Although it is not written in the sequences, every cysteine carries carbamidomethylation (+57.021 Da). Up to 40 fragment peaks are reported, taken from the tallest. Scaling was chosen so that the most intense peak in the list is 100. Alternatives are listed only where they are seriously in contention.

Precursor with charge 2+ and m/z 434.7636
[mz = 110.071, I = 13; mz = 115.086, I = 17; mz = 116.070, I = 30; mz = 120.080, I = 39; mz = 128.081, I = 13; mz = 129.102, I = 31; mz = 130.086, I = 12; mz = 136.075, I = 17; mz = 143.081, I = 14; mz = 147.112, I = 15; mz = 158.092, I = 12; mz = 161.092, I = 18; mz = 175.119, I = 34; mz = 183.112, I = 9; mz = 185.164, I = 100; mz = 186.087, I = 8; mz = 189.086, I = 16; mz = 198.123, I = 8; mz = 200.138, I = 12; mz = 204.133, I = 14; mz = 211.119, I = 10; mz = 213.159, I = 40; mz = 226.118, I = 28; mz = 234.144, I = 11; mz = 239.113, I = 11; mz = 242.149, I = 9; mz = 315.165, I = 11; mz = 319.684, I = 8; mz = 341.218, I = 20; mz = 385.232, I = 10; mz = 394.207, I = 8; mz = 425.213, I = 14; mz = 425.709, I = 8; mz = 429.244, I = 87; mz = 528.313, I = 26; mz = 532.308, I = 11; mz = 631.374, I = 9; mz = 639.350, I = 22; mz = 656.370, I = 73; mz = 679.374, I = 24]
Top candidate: VIQVPQGK [very high]
Modifications: none
Calculated mass: 867.5178 Da
Error: -5.9 ppm
Explained intensity: 60%
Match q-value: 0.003
Taxon: Homo sapiens
Neutral mass: 867.513 Da
Termini: one end was not made by the enzyme
Stretches of unproven order: P5-Q6
Assignments:
185.164,a2
429.244,y4
656.370,y6
213.159,b2
129.102,y1-H2O
226.118,internal PQ
528.313,y5
639.350,y6-NH3
341.218,b3
147.112,y1
204.133,y2
130.086,y1-NH3
158.092,internal QG-CO
315.165,y3-NH3
385.232,y7++
242.149,internal IQ
186.087,internal QG
198.123,internal PQ-CO

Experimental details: Species sampled: Homo sapiens. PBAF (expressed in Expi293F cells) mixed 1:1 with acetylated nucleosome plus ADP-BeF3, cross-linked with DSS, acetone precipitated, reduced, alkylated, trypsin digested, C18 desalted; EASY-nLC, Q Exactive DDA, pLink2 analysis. Experimental condition: strain: Expi293F; material: purified recombinant PBAF complex bound to acetylated nucleosome; treatment: DSS cross-linking with ADP-BeF3. The proteins underwent trypsin digestion. For these measurements the instrument was Q Exactive and fragmentation was done by HCD.